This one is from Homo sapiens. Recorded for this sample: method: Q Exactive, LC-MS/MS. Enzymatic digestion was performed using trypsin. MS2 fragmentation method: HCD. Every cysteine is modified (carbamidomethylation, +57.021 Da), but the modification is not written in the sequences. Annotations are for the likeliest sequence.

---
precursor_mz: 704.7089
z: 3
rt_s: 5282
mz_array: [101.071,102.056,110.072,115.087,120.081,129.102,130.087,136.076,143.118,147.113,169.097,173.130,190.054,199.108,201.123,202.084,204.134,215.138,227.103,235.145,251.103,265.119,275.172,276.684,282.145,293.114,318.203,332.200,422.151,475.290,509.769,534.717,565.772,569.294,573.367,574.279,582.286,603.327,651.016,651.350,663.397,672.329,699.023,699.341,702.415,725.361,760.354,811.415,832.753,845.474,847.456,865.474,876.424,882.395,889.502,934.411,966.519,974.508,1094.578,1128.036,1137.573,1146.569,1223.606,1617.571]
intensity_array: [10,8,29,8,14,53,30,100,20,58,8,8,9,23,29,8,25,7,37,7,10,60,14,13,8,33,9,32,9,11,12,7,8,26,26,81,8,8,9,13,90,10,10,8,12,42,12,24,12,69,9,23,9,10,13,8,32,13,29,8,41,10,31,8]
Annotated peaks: 101.071 Imm-Q, 102.056 Imm-E, 129.102 y1-H2O, 130.087 y1-NH3, 136.076 Imm-Y, 147.113 y1, 169.097 b2, 199.108 internal PE-CO, 227.103 internal PE, 265.119 internal TY, 293.114 internal YE, 332.200 b6^2, 509.769 b9^2, 573.367 y5, 663.397 b6, 699.023 precursor-NH3^3, 702.415 y6, 725.361 y13^2, 847.456 y7-H2O, 865.474 y7, 889.502 b8, 966.519 y8, 974.508 b18-H2O^2, 1094.578 y10, 1146.569 b11, 1223.606 y11
ID: APRIPQPEEGATYEGIQKK [about even, 50%]; or APRLPQPEEGATYEGIQKK [about even, 50%]
Precursor neutral mass: 2111.105 Da